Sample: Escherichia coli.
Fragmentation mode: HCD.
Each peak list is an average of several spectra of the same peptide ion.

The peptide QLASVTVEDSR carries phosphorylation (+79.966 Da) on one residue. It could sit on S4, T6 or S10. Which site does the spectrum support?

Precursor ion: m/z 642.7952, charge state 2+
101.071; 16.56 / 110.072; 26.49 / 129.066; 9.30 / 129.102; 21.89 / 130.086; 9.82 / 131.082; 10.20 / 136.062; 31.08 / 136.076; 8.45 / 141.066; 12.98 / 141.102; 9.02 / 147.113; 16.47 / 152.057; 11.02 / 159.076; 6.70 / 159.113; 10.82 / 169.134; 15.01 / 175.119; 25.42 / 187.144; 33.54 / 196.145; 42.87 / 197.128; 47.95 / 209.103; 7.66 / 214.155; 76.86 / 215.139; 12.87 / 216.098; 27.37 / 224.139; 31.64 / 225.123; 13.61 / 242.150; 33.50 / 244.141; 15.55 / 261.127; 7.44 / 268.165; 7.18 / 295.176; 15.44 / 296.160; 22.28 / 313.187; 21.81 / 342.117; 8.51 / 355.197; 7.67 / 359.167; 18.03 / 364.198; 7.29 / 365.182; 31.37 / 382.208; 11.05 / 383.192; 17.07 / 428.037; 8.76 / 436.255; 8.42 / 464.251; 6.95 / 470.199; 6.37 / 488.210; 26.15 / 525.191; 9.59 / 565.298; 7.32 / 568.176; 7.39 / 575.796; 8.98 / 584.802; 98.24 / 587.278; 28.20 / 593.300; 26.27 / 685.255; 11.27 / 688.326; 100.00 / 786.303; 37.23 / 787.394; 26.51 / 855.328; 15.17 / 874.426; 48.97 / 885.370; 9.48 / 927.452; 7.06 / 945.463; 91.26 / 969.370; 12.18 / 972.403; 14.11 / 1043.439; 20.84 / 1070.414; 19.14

QLASVTVEDS[Phospho]R, modified at S10. Evidence: y2 at 342.117 and y5 at 685.255. Fits S10. Does not fit T6. Take y5 at 685.255, y6 at 786.303 and y7 at 885.370: this evidence fits S10 and not S4.

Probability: 0.99
Explained peaks:
175.119  y1
342.117  y2
685.255  y5
786.303  y6
885.370  y7
972.403  y8
1043.439  y9
242.150  b2
313.187  b3
244.141  y2-H3PO4
359.167  y3-H3PO4
488.210  y4-H3PO4
568.176  y4-H2O
587.278  y5-H3PO4
688.326  y6-H3PO4
787.394  y7-H3PO4
874.426  y8-H3PO4
945.463  y9-H3PO4
224.139  b2-H2O
225.123  b2-NH3
295.176  b3-H2O
296.160  b3-NH3
382.208  b4-H2O
383.192  b4-NH3
101.071  a1
214.155  a2
131.082  internal AS-CO
141.066  internal AS-H2O
159.076  internal AS